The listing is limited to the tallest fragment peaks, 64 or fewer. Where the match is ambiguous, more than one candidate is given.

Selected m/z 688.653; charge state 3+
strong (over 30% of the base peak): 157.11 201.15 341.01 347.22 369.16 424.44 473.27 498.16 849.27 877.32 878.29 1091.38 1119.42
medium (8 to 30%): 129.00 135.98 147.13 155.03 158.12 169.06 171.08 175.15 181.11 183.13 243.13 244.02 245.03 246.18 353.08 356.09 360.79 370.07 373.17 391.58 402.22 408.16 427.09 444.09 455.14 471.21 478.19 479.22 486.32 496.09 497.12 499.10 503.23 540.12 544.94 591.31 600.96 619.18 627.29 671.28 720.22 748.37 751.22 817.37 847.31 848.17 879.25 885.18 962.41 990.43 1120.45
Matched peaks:
y1	175.15
y3	369.16
y6	751.22
y8²⁺	473.27
b2	244.02
b5	619.18
b6	748.37
b7	877.32
b8	990.43
b9	1119.42
y8-H3PO4	847.31
b3-H2O	373.17
a1	129.00
a7	849.27
y8-H3PO4²⁺ or y7²⁺	424.44
y3 isotope	370.07
b9 isotope	1120.45
Proposed peptide: RSFEVEEIEPPNST[+79.9663]PPR, good or RSFEVEEIEPPNS[+79.9663]TPPR, speculative
The fragments leave the site open.
Mods: phosphorylation on T14 | Formula: C86H135N24O33P | Calculated mass: 2062.9361 Da | Matched intensity: 33% | Bonds covered: 9 of 16 | Protein match: Septin-9 (Septin9, Q80UG5) | Residues: 29-45 | Neutral mass: 2062.937 Da

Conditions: Taxonomy: Mus musculus. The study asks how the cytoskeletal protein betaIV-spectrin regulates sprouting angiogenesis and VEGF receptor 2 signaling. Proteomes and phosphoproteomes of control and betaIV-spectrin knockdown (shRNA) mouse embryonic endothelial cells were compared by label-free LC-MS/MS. Conditions of this sample: material: endothelial cells; extract: phosphopeptide enrichment, Fe-NTA. Measurements were performed with Orbitrap Fusion Lumos as the instrument. Fragment tolerance: 0.5 m/z.